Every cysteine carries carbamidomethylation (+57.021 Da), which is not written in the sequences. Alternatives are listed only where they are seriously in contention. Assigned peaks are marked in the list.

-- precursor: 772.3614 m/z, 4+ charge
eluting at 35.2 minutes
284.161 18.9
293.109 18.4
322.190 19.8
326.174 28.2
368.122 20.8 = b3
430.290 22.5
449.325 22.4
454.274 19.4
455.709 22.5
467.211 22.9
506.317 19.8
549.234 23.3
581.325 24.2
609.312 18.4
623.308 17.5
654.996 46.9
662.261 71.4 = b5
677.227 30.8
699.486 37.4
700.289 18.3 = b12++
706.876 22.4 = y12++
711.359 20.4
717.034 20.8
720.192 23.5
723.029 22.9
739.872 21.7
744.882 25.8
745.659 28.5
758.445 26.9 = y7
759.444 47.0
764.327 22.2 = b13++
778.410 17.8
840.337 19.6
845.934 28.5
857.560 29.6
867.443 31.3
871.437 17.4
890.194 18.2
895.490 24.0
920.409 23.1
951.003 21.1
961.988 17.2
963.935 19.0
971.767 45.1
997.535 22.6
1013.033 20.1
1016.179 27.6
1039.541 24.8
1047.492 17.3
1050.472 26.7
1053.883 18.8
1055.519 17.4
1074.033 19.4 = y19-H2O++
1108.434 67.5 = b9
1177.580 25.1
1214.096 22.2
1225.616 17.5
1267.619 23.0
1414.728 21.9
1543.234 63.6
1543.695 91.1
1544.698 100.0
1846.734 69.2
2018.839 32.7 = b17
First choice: HDDFFPYADGPHQFWTGYFSSRPALK
Confidence: very likely
PTMs: none; Elemental formula: C147H192N36O39; Calculated monoisotopic mass: 3085.4147 Da; Bonds covered: 8 of 25; Taxon: Homo sapiens

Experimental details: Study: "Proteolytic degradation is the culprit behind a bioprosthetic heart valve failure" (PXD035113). organism=Homo sapiens. The digestion used trypsin. The spectra were recorded on maXis.